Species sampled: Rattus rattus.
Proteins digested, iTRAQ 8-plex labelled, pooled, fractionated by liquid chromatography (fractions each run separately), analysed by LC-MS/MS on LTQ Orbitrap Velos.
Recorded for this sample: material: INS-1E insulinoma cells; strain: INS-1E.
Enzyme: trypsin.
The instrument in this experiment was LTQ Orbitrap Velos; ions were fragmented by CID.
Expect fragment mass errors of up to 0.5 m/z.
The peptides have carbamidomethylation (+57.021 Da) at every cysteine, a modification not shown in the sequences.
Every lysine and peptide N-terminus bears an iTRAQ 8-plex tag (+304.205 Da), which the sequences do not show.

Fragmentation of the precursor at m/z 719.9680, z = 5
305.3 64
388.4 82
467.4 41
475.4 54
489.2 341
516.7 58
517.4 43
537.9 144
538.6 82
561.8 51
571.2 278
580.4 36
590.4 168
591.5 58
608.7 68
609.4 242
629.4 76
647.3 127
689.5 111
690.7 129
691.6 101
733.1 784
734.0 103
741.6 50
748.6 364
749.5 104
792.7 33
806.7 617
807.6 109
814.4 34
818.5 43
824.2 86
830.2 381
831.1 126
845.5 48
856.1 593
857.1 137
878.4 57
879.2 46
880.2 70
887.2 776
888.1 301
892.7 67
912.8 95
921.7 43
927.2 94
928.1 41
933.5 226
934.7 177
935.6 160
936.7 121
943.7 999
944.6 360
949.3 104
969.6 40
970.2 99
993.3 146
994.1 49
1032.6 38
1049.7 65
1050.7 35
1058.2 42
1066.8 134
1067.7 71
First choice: GLDVEDVKFVINYDYPNSSEDYIHR
Est. probability: 99%
Close rivals: -
Molecular formula: C148[13C]14H243N39[15N]2O51
Theoretical neutral mass: 3594.8092 Da
Intensity explained: 58%
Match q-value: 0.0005
Protein match: Probable ATP-dependent RNA helicase DDX5 (Ddx5, A0A8I6G4Y3)
Residues: 406-430
Observed mass: 3594.804 Da
Order not shown by the fragments: G1-L2, D14-Y15, P16-R25
Matched peaks: 475.4 = b(2); 590.4 = b(3); 591.5 = b(3) isotope; 609.4 = y(10)++; 689.5 = b(4); 733.1 = b(8)++; 748.6 = y(12)++; 806.7 = b(9)++; 814.4 = y(6)-H2O; 818.5 = b(5); 830.2 = y(13)++; 856.1 = b(10)++; 887.2 = y(14)++; 912.8 = b(11)++; 927.2 = y(20)+++; 933.5 = b(6); 943.7 = y(15)++; 969.6 = b(12)++; 993.3 = y(16)++; 1032.6 = b(7); 1066.8 = y(17)++